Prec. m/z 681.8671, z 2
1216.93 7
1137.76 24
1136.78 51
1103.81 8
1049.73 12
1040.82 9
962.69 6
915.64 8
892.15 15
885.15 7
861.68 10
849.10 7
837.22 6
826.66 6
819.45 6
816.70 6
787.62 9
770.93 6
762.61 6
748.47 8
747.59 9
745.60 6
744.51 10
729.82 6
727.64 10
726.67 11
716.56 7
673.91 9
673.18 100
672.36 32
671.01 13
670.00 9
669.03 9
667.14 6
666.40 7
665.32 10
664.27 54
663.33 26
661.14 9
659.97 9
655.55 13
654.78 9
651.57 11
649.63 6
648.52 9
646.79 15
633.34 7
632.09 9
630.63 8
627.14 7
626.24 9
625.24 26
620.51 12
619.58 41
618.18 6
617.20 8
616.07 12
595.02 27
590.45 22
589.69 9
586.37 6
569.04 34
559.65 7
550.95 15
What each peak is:
mz,ion
619.58,y5
747.59,y6
861.68,y7
962.69,y8
1049.73,y9
1136.78,y10
569.04,y10++
744.51,b7
1103.81,b10
1216.93,b11
726.67,b7-H2O
716.56,a7
673.18,precursor-H2O++
620.51,y5 isotope
745.60,b7 isotope
1137.76,y10 isotope
Hits:
#1 LLSSTNQPDFLK [confident, 99%]
Modifications: none | Calculated monoisotopic mass: 1361.7191 Da | Precursor mass error: +0.4 ppm | Bond coverage: 8 of 11 | Protein's organism: Selaginella moellendorffii | Neutral mass: 1361.720 Da | Stretches of unproven order: P8-F10

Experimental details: organism=Selaginella moellendorffii. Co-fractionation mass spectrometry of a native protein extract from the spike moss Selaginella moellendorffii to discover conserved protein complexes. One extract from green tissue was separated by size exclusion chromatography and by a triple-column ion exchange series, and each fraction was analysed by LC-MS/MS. Sample details: run type: fraction series; material: green tissue; extract: native protein extract, size exclusion chromatography; fraction: SEC fraction 12. Digested with trypsin. The instrument was Orbitrap Fusion Lumos. The fragment scans are low resolution (about ±0.5 m/z).